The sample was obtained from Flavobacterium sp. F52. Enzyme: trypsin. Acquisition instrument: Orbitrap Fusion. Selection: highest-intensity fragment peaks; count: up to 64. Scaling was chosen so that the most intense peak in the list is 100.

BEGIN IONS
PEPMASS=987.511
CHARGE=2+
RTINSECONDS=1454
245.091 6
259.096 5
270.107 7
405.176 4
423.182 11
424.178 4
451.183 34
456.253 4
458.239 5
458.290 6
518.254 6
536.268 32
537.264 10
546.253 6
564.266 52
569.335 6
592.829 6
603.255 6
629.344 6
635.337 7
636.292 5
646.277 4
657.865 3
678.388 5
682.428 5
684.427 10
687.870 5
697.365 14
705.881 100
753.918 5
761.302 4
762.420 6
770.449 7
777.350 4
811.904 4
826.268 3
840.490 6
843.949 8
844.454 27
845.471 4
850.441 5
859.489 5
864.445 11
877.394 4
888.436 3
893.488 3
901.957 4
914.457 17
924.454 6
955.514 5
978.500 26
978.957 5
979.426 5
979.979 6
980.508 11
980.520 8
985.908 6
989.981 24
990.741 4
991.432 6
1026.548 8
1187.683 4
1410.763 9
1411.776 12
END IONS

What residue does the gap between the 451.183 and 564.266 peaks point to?
Gap 113.083: leucine or isoleucine (L/I), residue mass 113.084.

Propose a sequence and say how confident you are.
ATDYIPESEKASIIAHTK (prob. 99%)

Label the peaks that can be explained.
270.107: b3-18 | 451.183: b4 | 456.253: y4 | 536.268: a5 | 546.253: b5-18 | 564.266: b5 | 569.335: y5 | 592.829: y11^2+ | 682.428: y6 | 697.365: y13-17^2+ | 705.881: y13^2+ | 753.918: y14-17^2+ | 762.420: y14^2+ | 840.490: y8 | 843.949: y15^2+ | 877.394: b8 | 914.457: b17^2+ | 978.500: precursor-18^2+ | 1410.763: y13 | 1411.776: y13 iso1

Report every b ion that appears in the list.
b4, b5, b8 and b17.